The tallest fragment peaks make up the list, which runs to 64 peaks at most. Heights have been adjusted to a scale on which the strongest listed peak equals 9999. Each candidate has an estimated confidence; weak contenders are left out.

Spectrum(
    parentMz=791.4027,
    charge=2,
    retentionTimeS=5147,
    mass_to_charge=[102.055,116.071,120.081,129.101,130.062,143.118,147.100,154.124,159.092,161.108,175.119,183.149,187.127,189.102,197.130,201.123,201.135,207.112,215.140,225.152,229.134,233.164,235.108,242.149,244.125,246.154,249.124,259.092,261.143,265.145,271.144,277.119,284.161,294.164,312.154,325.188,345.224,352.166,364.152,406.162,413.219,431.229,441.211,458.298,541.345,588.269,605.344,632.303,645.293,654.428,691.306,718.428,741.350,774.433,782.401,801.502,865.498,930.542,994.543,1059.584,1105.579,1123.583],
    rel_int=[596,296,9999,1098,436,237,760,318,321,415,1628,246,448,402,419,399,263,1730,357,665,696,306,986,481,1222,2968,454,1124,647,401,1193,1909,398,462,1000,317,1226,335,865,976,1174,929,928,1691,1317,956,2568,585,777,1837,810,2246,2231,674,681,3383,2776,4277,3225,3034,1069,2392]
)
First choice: [Gln->pyro-Glu]-QLSFEEFIM[Oxidation]LVAR [99%]
Modified residues: cyclisation to pyroglutamate on the N-terminus and oxidation on M9
Formula: C73H112N16O21S
Calculated mass: 1580.7909 Da
Mass error: -0.0 ppm
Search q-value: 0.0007
Measured neutral mass: 1580.791 Da
Stretches of unproven order: Q1-S3, M9-L10
Ion assignments: Imm-E 102.055 | Imm-F 120.081 | y1 175.119 | a2 197.130 | int(LS) 201.123 | b2-H2O 207.112 | int(SF) 235.108 | y2 246.154 | int(FE-CO) 249.124 | int(EE) 259.092 | int(FE) 277.119 | a3 284.161 | b3 312.154 | y3 345.224 | int(SFE) 364.152 | int(FEE) 406.162 | int(M[Oxidation]LVA) 431.229 | b4-H2O 441.211 | y5-CH4SO 541.345 | b5 588.269 | y5 605.344 | y6-CH4SO 654.428 | y6 718.428 | precursor-H2O++ 782.401 | y7-CH4SO 801.502 | y7 865.498 | y8-CH4SO 930.542 | y8 994.543 | y9-CH4SO 1059.584 | y9-H2O 1105.579 | y9 1123.583

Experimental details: enzyme=trypsin.